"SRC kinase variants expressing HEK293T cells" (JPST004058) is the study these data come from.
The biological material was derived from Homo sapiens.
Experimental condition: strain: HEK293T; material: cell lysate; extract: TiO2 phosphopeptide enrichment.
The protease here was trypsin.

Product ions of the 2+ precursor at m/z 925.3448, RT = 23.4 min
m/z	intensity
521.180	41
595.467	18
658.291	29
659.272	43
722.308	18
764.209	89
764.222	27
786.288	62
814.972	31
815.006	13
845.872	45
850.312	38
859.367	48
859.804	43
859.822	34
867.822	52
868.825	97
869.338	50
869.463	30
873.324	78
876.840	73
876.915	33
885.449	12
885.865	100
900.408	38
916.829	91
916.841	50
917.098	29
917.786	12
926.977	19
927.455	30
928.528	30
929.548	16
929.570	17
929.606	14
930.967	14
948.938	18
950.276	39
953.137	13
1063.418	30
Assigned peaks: 521.180: y3+; 764.209: y4+; 950.276: y6+; 867.822: y12++; 658.291: b5+; 900.408: b7+; 916.829: precursor-NH3++
Match: DQREEELGEY[Phospho]Y[Phospho]MK [strong, 90%]
Modifications: phosphorylation on Y10 and phosphorylation on Y11
Chemical formula: C72H110N18O33P2S
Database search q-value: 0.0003
Protein: Transcription elongation factor SPT5 (SUPT5H, O00267)
Residues: 131-143
Residues whose order the peaks leave open: Q2-E5, E6-L7, G8-E9, Y11-K13